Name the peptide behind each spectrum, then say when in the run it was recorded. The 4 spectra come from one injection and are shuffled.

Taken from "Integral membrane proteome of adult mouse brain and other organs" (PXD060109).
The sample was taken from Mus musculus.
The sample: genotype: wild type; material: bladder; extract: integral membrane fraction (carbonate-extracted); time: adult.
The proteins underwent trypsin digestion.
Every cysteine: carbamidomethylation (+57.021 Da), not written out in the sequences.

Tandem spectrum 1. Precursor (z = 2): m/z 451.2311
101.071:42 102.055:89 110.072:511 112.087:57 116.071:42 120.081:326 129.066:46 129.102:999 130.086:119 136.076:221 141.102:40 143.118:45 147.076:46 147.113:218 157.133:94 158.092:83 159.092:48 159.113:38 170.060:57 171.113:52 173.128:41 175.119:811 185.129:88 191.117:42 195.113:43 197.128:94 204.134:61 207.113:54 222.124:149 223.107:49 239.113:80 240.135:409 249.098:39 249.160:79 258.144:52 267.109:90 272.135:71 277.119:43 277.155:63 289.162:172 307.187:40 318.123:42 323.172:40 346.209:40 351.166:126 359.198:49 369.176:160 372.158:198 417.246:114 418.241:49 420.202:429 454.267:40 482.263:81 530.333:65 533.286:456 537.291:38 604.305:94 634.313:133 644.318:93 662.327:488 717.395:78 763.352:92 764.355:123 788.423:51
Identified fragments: 175.119 (y1); 289.162 (y2); 420.202 (y3); 533.286 (y4); 662.327 (y5); 240.135 (b2); 369.176 (b3); 482.263 (b4); 158.092 (y1-NH3); 272.135 (y2-NH3); 644.318 (y5-H2O); 222.124 (b2-H2O); 223.107 (b2-NH3); 351.166 (b3-H2O); 454.267 (a4); 258.144 (internal KE); 101.071 (immonium Q); 102.055 (immonium E); 112.087 (immonium R-NH3)
ID: [Gln->pyro-Glu]-QKELMNR - high, 99%
Recorded at 43.3 min

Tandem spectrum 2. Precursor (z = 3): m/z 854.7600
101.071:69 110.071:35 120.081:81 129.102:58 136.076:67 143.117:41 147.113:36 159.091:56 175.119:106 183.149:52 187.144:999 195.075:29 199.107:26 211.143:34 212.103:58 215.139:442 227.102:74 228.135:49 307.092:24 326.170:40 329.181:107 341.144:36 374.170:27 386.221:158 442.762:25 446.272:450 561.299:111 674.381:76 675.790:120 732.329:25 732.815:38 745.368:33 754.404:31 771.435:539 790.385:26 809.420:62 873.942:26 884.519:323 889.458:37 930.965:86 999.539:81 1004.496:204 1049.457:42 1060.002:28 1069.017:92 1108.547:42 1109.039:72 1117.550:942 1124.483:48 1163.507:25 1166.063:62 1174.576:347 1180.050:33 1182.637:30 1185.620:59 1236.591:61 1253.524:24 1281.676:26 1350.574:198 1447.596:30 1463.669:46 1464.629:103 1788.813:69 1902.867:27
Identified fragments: 175.119 (y1); 446.272 (y4); 561.299 (y5); 674.381 (y6); 771.435 (y7); 386.221 (y7^2); 884.519 (y8); 442.762 (y8^2); 999.539 (y9); 1185.620 (y10); 809.420 (y13^2); 873.942 (y14^2); 930.965 (y15^2); 1004.496 (y16^2); 1069.017 (y17^2); 1117.550 (y18^2); 745.368 (y18^3); 1174.576 (y19^2); 215.139 (b2); 329.181 (b3); 754.404 (y7-NH3); 1060.002 (y17-H2O^2); 1108.547 (y18-H2O^2); 1109.039 (y18-NH3^2); 1166.063 (y19-NH3^2); 187.144 (a2); 183.149 (internal LP-CO); 199.107 (internal PE-CO); 211.143 (internal LP); 212.103 (internal NP); 227.102 (internal PE); 228.135 (internal LN); 326.170 (internal DLP); 341.144 (internal NPE); 374.170 (internal PEF); 120.081 (immonium F); 159.091 (immonium W)
ID: TLNPEFNERFEWDLPLDGTLR - high, 99%
Recorded at 133.1 min

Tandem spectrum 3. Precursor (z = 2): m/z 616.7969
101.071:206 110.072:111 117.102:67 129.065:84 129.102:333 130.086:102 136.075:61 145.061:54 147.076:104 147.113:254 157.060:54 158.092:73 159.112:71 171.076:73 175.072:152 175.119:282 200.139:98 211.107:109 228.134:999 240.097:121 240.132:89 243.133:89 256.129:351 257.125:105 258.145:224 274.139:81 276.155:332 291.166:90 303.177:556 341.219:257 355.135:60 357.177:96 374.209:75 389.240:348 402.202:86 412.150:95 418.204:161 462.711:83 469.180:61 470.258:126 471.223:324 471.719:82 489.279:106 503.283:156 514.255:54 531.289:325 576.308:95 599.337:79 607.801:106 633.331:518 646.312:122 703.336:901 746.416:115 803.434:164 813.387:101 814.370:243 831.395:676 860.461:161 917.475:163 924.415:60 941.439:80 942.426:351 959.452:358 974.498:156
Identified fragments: 175.119 (y1); 303.177 (y3); 418.204 (y4); 531.289 (y5); 646.312 (y6); 703.336 (y7); 831.395 (y8); 959.452 (y9); 175.072 (b2); 274.139 (b3); 402.202 (b4); 158.092 (y1-NH3); 813.387 (y8-H2O); 814.370 (y8-NH3); 941.439 (y9-H2O); 942.426 (y9-NH3); 471.223 (y9-H2O^2); 471.719 (y9-NH3^2); 157.060 (b2-H2O); 256.129 (b3-H2O); 147.076 (a2); 129.065 (internal GA); 200.139 (internal VQ-CO); 228.134 (internal VQ); 257.125 (internal QQ); 357.177 (internal LDGA); 101.071 (immonium Q)
ID: SSVQQGDLDGAR - high, 99%
Recorded at 37.9 min

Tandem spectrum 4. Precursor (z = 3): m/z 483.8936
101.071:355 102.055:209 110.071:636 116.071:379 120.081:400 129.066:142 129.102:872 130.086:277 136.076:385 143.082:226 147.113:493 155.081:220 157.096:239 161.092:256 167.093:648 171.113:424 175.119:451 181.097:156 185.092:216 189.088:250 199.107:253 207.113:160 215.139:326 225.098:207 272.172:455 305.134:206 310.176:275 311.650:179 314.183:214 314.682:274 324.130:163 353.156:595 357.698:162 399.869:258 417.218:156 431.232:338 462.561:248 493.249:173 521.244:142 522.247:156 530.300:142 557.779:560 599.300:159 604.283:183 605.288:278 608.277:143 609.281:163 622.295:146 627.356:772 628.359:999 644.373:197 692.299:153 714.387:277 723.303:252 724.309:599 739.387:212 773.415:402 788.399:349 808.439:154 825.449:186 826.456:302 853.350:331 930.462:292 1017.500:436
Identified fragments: 147.113 (y1); 310.176 (y2); 714.387 (y6); 357.698 (y6^2); 930.462 (y8); 1017.500 (y9); 557.779 (y10^2); 189.088 (b2); 129.102 (y1-H2O); 130.086 (y1-NH3); 622.295 (y11-H2O^2); 161.092 (a2); 462.561 (precursor-CH4SO^3); 102.055 (immonium E); 110.071 (immonium H); 136.076 (immonium Y)
ID: STM[Oxidation]PSSEGPHIYK - high, 99%
Probable second peptide in the scan: HSQPATPTPLQNR [z=3] - 175.119 (y1); 225.098 (b2); 353.156 (b3); 417.218 (y3); 521.244 (b5); 530.300 (y4); 627.356 (y5)
Recorded at 40.7 min